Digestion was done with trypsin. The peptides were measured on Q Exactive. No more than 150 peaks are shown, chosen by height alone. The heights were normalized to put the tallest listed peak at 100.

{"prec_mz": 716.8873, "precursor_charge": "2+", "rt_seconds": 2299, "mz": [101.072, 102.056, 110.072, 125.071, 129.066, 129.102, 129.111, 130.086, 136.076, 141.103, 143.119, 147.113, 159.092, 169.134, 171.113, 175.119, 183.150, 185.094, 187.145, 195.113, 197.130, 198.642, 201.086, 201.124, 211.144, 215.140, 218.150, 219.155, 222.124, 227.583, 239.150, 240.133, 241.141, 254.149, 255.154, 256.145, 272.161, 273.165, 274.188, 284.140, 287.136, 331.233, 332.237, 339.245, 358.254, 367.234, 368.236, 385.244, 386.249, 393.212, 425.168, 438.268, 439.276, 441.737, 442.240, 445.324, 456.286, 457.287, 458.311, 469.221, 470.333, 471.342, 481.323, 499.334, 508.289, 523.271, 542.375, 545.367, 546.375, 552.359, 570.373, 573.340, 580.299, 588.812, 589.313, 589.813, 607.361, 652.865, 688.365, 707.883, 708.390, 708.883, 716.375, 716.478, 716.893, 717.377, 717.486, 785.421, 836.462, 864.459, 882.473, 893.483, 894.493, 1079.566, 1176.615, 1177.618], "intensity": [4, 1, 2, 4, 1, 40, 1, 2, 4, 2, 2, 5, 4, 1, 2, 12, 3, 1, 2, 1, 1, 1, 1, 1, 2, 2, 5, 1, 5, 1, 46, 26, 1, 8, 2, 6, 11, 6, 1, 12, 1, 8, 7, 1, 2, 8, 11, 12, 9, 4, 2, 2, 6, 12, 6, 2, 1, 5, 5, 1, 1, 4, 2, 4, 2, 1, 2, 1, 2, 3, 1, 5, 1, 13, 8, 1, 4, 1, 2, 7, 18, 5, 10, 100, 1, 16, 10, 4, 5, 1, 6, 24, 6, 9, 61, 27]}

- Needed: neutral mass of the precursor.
  Applying (m/z − 1.00728) × 2 yields 1431.760 Da.

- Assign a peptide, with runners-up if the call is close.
  QKPWGQTVAYVR [almost certain]

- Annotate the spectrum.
  a1	101.07
Y immonium	136.08
internal VA-CO	143.12
W immonium	159.09
internal VA	171.11
y1	175.12
internal TV	201.12
b2-H2O	239.15
b2-NH3	240.13
internal TVA-H2O	254.15
internal TVA-H2O iso1	255.15
internal PW-CO	256.15
internal TVA	272.16
y2	274.19
internal PW	284.14
internal GQT	287.14
internal PWGQ	469.22
y4	508.29
b4-NH3	523.27
b10(2+)	580.30
y10(2+)	588.81
y10(2+) iso1	589.31
y10(2+) iso2	589.81
y5	607.36
y11(2+)	652.87
prec-H2O(2+)	707.88
prec(2+)	716.89
y7	836.46
y8	893.48
y8 iso1	894.49
y9	1079.57
y10	1176.62
y10 iso1	1177.62
Probably co-isolated: LPPKEEGEDAEAPPDDGIIR (3+), giving b2 211.14, y4 458.31, y5 573.34, y6 688.37, y7 785.42, y8 882.47